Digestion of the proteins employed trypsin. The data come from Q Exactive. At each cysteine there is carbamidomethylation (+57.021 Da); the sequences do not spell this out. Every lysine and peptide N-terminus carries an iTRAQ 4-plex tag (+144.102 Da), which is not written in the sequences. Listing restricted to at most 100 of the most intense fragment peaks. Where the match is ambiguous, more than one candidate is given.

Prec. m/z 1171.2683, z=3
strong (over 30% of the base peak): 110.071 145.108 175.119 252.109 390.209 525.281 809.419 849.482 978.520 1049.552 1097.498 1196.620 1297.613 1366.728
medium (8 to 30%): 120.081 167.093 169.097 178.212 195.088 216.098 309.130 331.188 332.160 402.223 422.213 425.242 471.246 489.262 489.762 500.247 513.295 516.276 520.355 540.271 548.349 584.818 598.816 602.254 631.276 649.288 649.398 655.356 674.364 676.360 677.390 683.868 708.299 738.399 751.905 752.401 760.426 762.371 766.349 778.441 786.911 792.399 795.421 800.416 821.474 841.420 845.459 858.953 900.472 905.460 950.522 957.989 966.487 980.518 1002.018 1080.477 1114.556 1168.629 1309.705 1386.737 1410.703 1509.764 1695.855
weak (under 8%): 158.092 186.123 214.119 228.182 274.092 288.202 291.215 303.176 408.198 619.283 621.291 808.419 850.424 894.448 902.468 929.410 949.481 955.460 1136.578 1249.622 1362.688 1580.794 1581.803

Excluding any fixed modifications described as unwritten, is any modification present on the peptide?
No, none.

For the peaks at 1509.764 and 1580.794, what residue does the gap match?
The observed gap, 71.030, agrees with the residue mass of alanine (A), 71.037.

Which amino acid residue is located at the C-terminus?
That is arginine (R).

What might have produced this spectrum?
MKETAEAFLGHNVTNAVITVPAYFNDSQR
Match probability: 99%

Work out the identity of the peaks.
1097.498 is y9 | 1049.552 is b7 | 110.071 is imm(H) | 390.209 is y3 | 525.281 is b7++ | 978.520 is b6 | 809.419 is b12++ | 1196.620 is b8 | 175.119 is y1 | 1366.728 is b10 | 849.482 is b5 | 1297.613 is y11 | 252.109 is int HN | 145.108 is intact tag | 1410.703 is y12 | 1309.705 is b9 | 677.390 is b3 | 309.130 is int GHN | 752.401 is b11++ | 598.816 is b8++ | 489.762 is b6++ | 167.093 is int GH-CO | 195.088 is int GH | 966.487 is b15++ | 858.953 is b13++ | 900.472 is b14-H2O++ | 1002.018 is b16++ | 120.081 is imm(F) | 760.426 is b4-H2O | 1168.629 is a8 | 778.441 is b4 | 957.989 is b15-NH3++ | 683.868 is b10++ | 1509.764 is y13 | 332.160 is int PAY | 169.097 is int PA | 548.349 is b2 | 602.254 is y5-NH3 | 1080.477 is y9-NH3 | 800.416 is b12-H2O++ | 821.474 is a5 | 766.349 is y6 | 516.276 is b7-H2O++ | 216.098 is int TN | 655.356 is b9++ | 950.522 is a6 | 520.355 is a2 | 422.213 is int LGHN | 708.299 is int PAYFND | 649.398 is a3 | 425.242 is b5++ | 929.410 is y7 | 1581.803 is y14 13C | 619.283 is y5 | 158.092 is y1-NH3 | 408.198 is int GHNV | 1580.794 is y14 | 214.119 is int NV | 303.176 is y2 | 186.123 is int NV-CO

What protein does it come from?
Heat shock 70 kDa protein 1-like (Hspa1l, P16627), residues 129 to 157 (other genes whose proteins hold it: 2).

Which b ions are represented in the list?
b2, b3, b4, b5, b6, b7, b8, b9, b10, b11, b12, b13, b15 and b16.

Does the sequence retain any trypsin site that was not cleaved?
1: after K2.

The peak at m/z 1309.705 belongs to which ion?
At m/z 1309.705: b9, corresponding to the first 9 residues (MKETAEAFL), charge 1+.